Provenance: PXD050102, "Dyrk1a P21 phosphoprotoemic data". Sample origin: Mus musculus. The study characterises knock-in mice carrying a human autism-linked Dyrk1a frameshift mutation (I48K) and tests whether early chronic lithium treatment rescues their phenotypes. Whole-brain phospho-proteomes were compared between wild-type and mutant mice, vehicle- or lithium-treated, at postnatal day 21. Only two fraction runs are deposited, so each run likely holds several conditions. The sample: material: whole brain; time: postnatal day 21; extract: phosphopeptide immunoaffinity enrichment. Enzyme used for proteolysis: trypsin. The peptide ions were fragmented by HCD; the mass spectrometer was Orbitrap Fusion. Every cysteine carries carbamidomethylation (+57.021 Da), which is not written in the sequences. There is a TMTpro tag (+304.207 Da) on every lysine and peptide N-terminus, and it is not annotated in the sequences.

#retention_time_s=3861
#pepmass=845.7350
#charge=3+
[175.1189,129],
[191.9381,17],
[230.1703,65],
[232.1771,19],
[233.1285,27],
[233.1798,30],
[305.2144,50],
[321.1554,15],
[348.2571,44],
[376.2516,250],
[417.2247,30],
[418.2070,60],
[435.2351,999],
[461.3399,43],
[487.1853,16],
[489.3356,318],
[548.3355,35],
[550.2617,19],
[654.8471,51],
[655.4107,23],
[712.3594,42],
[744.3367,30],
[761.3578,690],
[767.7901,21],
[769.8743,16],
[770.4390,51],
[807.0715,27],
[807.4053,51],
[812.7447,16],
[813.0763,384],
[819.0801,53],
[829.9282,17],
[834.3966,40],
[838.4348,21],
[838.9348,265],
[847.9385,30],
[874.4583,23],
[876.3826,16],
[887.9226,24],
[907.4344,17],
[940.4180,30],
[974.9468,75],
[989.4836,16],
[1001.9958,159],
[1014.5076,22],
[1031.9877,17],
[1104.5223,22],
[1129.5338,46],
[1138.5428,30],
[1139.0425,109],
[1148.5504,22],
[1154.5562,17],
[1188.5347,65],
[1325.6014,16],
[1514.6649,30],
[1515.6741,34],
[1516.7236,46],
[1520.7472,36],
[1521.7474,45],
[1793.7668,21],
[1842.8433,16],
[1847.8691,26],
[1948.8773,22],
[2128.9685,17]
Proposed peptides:
- ALPS[Phospho]DEDDKDPNDPYR 0.99
Mods: phosphorylation on S4
Calculated monoisotopic mass: 2534.1823 Da
Precursor mass error: +0.3 ppm
Intensity explained: 79%
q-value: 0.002
Protein match: AP-3 complex subunit delta-1 (Ap3d1, O54774)
Position in protein: 781-796
Stretches of unproven order: P3-D5, P11-N12, P14-Y15
Identified fragments:
y(1): 175.1189
intact tag: 305.2144
y(2)-NH3: 321.1554
a(1): 348.2571
b(1): 376.2516
y(3)-H2O: 417.2247
y(3)-NH3: 418.2070
y(3): 435.2351
a(2): 461.3399
b(2): 489.3356
int. DK: 548.3355
y(4): 550.2617
y(8) 2+: 654.8471
b(4)-H3PO4: 655.4107
y(9) 2+: 712.3594
y(6)-NH3: 744.3367
y(6): 761.3578
y(10) 2+: 769.8743
b(5)-H3PO4: 770.4390
prec-H3PO4 3+: 813.0763
y(11) 2+: 834.3966
b(10)-H3PO4 2+: 838.9348
y(7): 876.3826
b(10) 2+: 887.9226
y(14)-H3PO4 2+: 974.9468
b(13)-H3PO4 2+: 1001.9958
b(7)-H3PO4: 1014.5076
b(8)-H3PO4: 1129.5338
y(14)-H3PO4: 1948.8773